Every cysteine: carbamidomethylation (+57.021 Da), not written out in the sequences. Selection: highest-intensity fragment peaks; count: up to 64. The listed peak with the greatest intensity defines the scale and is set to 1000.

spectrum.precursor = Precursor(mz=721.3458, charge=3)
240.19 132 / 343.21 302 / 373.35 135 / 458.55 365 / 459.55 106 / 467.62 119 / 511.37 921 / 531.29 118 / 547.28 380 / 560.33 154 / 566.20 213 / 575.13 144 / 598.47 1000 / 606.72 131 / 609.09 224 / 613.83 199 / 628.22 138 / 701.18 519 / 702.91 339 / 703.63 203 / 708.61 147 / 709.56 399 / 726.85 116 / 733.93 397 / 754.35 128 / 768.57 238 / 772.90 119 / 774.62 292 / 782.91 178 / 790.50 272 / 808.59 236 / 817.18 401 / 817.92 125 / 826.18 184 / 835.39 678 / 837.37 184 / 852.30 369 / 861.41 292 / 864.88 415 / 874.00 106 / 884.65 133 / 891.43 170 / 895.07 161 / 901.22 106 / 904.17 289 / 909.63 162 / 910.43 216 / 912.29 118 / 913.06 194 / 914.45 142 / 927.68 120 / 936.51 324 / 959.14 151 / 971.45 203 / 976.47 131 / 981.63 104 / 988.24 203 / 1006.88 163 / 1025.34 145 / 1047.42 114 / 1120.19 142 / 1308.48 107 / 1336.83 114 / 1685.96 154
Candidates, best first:
  S[+79.9663]LGGVASAAAAALAGGDGSSPAPAR (50%)
  SLGGVAS[+79.9663]AAAAALAGGDGSSPAPAR (45%)
The fragments leave the site open.
Observed mass: 2161.016 Da
Fragment matches for the first candidate: 343.21 y3 | 511.37 y5 | 598.47 y6 | 914.45 y10 | 971.45 y11 | 613.83 y14^2 | 835.39 y20^2 | 884.65 y21^2 | 913.06 y22^2 | 936.51 b11 | 782.91 b19^2 | 959.14 b23^2 | 790.50 y19-H2O^2 | 904.17 y22-H2O^2 | 240.19 b3-H3PO4 | 909.63 b12-H3PO4 | 733.93 b19-H3PO4^2 | 861.41 b22-H3PO4^2 | 837.37 a10 | 547.28 b14-H3PO4^2 or b6-H2O | 826.18 b21-H3PO4^2 or y20-H2O^2 | 910.43 b22^2 or b23-H3PO4^2

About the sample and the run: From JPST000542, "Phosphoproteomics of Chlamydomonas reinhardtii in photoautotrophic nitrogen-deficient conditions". The study asks which phosphorylation events depend on the kinase TAR1 in Chlamydomonas reinhardtii under photoautotrophic nitrogen-deficient conditions with air containing 5% CO2. Wild type, the tar1-1 mutant and a third line (C1, probably a complemented line) were sampled at 0, 0.5 and 6 h, with four replicates each, for phosphoproteomics. The sample: organism: Chlamydomonas reinhardtii; material: cells; genotype: wild type; medium: photoautotrophic, nitrogen-deficient, air with 5% CO2. For digestion, trypsin was used. The experiment used LTQ Orbitrap as its mass spectrometer. Low-resolution MS/MS; allow 0.5 m/z on fragment masses.